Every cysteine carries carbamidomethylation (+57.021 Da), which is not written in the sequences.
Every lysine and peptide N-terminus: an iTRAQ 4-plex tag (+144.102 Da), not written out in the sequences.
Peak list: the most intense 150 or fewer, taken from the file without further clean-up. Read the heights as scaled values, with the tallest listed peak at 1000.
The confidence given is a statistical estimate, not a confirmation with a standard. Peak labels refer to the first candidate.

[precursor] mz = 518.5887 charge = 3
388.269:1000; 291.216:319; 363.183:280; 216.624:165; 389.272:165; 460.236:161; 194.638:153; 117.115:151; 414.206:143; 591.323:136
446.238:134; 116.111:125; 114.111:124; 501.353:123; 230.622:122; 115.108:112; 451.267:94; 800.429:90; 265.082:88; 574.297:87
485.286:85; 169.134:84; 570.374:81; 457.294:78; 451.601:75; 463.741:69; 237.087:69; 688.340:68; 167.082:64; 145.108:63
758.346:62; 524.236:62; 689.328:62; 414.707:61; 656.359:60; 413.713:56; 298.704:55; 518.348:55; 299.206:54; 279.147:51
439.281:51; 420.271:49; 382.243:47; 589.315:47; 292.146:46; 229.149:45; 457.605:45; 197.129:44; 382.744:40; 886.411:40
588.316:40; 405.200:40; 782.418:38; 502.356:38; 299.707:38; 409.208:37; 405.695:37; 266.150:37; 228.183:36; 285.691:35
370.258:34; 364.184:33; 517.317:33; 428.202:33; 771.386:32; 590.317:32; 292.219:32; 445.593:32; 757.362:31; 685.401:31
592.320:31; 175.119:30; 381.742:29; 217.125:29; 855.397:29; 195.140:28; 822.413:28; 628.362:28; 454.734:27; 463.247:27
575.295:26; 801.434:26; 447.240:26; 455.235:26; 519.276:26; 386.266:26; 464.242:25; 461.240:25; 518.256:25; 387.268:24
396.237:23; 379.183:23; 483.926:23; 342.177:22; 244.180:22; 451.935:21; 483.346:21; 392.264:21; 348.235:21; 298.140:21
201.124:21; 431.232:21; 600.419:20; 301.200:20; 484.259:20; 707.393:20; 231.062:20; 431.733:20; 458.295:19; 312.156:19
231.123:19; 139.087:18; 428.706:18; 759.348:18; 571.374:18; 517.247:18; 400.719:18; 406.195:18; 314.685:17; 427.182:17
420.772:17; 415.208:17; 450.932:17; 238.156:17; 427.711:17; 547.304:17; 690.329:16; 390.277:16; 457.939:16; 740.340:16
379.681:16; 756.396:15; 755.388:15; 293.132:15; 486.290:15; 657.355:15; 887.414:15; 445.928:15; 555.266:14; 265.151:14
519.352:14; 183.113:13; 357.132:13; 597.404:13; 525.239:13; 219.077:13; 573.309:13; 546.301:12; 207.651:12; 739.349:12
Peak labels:
291.216: y1
388.269: y2
194.638: y2++
555.266: y3
292.146: b1
363.183: b2
460.236: b3
656.359: b5
771.386: b6
886.411: b7
370.258: y2-H2O
457.294: y3-H3PO4
229.149: y3-H3PO4++
570.374: y4-H3PO4
285.691: y4-H3PO4++
685.401: y5-H3PO4
800.429: y6-H3PO4
400.719: y6-H3PO4++
547.304: y9-H3PO4++
396.237: b3-CH4SO
822.413: b7-CH4SO
628.362: a5
169.134: internal PV-CO
197.129: internal PV
231.062: internal DD
266.150: internal APP
312.156: internal PVD
409.208: internal PPVD
427.182: internal PVDD
524.236: internal PPVDD
145.108: intact tag
114.111: tag reporter
115.108: tag reporter
116.111: tag reporter
117.115: tag reporter
195.140: y2++ iso1
292.219: y1 iso1
364.184: b2 iso1
389.272: y2 iso1
390.277: y2 iso2
458.295: y3-H3PO4 iso1
461.240: b3 iso1
525.239: internal PPVDD iso1
571.374: y4-H3PO4 iso1
801.434: y6-H3PO4 iso1
887.414: b7 iso1
Likeliest peptide: M[+15.9949]APPVDDLS[+79.9663]PK (99%)
Modifications: oxidation on M1 and phosphorylation on S9
Mass error: -0.6 ppm
Explained intensity: 50%
Protein: PHD finger protein 3 (PHF3, Q92576)
Protein's organism: Homo sapiens
Order not fixed by the main ion series: P4-V5

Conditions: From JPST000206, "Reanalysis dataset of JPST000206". The biological material was derived from Homo sapiens. Experimental condition: strain: HCT116; material: cells; extract: IMAC phosphopeptide enrichment; itraq mix: metastatic clone (116, 117) and non-metastatic parent clone (114, 115). The proteins were cleaved with trypsin. MS/MS acquired on LTQ Orbitrap Velos.